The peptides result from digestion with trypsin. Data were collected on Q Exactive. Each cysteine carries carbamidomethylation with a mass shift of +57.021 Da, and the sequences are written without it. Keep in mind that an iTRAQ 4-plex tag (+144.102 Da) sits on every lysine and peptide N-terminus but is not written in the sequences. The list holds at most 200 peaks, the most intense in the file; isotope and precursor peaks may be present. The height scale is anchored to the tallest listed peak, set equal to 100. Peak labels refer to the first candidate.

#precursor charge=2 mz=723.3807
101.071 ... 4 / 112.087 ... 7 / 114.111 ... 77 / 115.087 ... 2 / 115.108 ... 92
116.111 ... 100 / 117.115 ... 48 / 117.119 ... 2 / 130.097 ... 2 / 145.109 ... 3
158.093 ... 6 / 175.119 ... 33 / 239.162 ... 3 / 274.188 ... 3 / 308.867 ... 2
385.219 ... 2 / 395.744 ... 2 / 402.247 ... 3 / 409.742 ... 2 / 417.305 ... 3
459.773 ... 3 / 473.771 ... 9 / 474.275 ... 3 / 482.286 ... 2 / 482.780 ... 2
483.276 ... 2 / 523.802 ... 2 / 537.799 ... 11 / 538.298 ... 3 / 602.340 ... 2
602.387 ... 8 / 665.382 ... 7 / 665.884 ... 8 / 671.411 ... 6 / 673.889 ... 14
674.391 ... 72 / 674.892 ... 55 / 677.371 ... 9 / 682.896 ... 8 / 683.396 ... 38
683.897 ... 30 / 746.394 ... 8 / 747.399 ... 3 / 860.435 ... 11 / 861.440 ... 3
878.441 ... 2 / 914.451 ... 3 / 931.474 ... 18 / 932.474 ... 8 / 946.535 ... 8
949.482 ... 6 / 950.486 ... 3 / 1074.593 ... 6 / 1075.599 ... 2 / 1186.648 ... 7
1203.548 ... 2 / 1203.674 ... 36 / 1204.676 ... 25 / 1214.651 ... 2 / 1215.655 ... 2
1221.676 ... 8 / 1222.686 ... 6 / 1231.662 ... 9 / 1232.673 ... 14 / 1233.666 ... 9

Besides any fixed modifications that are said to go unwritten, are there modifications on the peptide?
Yes, phosphorylation on S4.

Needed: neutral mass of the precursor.
Neutral mass = 2 × (m/z − 1.00728) = 1444.747 Da.

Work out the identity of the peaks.
175.119 (y1), 274.188 (y2), 402.247 (y3), 677.371 (y5), 417.305 (b1), 602.387 (b3), 158.093 (y1-NH3), 385.219 (y3-NH3), 746.394 (y6-H3PO4), 860.435 (y7-H3PO4), 931.474 (y8-H3PO4), 671.411 (b4-H3PO4), 409.742 (b5-H3PO4²⁺), 946.535 (b6-H3PO4), 473.771 (b6-H3PO4²⁺), 1074.593 (b7-H3PO4), 537.799 (b7-H3PO4²⁺), 674.391 (p-H3PO4²⁺), 101.071 (immonium Q), 112.087 (immonium R-NH3), 145.109 (intact tag), 114.111 (reporter), 115.108 (reporter), 116.111 (reporter), 117.115 (reporter), 117.119 (reporter), 474.275 (b6-H3PO4²⁺ isotope), 538.298 (b7-H3PO4²⁺ isotope), 674.892 (p-H3PO4²⁺ isotope), 747.399 (y6-H3PO4 isotope), 861.440 (y7-H3PO4 isotope), 932.474 (y8-H3PO4 isotope), 1075.599 (b7-H3PO4 isotope)

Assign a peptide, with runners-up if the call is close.
- KANS[Phospho]FQQVR [99%]

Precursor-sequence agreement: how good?
The error is +2.6 ppm, given a calculated m/z of 723.3789.

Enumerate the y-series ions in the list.
y1, y2, y3 and y5.

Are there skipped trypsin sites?
1 skipped, after K1.

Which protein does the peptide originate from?
High affinity immunoglobulin gamma Fc receptor I (Fcgr1, P26151), residues 344 to 352.